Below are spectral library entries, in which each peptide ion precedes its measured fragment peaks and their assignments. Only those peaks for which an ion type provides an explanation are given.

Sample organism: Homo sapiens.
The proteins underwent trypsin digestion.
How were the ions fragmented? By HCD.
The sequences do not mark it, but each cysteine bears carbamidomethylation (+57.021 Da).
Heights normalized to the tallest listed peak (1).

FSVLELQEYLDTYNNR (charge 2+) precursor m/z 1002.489
120.081 | 0.39 <imm. F>
136.076 | 0.16 <imm. Y>
175.120 | 0.26 <y(1)>
213.160 | 0.15 <int. VL>
215.140 | 0.14 <int. LE-CO>
217.098 | 0.22 <b(2)-H2O>
235.109 | 0.28 <b(2)>
242.151 | 0.13 <int. LQ>
243.135 | 0.47 <int. LE>
300.193 | 0.13 <int. SVL>
316.167 | 0.93 <b(3)-H2O>
334.177 | 0.40 <b(3)>
342.203 | 0.14 <int. VLE>
356.219 | 0.14 <int. LEL>
403.206 | 0.25 <y(3)>
429.234 | 0.14 <int. SVLE>
447.261 | 0.19 <b(4)>
558.294 | 0.23 <b(5)-H2O>
566.270 | 0.25 <y(4)>
576.304 | 0.20 <b(5)>
667.318 | 0.83 <y(5)>
782.345 | 0.72 <y(6)>
895.430 | 0.61 <y(7)>
1058.494 | 0.91 <y(8)>
1187.537 | 1.00 <y(9)>
1297.585 | 0.12 <y(10)-H2O>
1298.575 | 0.30 <y(10)-NH3>
1315.596 | 0.97 <y(10)>
1428.681 | 0.76 <y(11)>
1557.724 | 0.49 <y(12)>
1670.807 | 0.15 <y(13)>
Assignment confidence: 99%

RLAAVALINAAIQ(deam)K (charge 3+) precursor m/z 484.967
143.117 | 0.04 <int. AV-CO>
147.112 | 0.05 <y(1)>
157.133 | 0.04 <int. LA-CO>
171.112 | 0.02 <int. AV>
185.128 | 0.03 <int. LA>
186.087 | 0.08 <int. NA>
228.133 | 0.04 <int. IN>
257.123 | 0.17 <int. NAA>
258.145 | 0.09 <y(2)-H2O>
276.154 | 0.09 <y(2)>
291.688 | 0.04 <b(6)²⁺>
299.170 | 0.05 <int. INA>
370.207 | 0.12 <int. INAA>
384.270 | 0.06 <a(4)>
389.238 | 0.11 <y(3)>
412.265 | 0.24 <b(4)>
460.275 | 0.10 <y(4)>
483.341 | 0.14 <a(5)>
511.333 | 0.42 <b(5)>
531.312 | 0.14 <y(5)>
554.376 | 0.23 <a(6)>
582.370 | 1.00 <b(6)>
628.329 | 0.07 <y(6)-NH3>
645.354 | 0.55 <y(6)>
667.459 | 0.30 <a(7)>
695.453 | 0.80 <b(7)>
741.412 | 0.03 <y(7)-NH3>
758.438 | 0.33 <y(7)>
780.541 | 0.03 <a(8)>
808.539 | 0.06 <b(8)>
871.524 | 0.10 <y(8)>
942.559 | 0.03 <y(9)>
Assignment confidence: 99%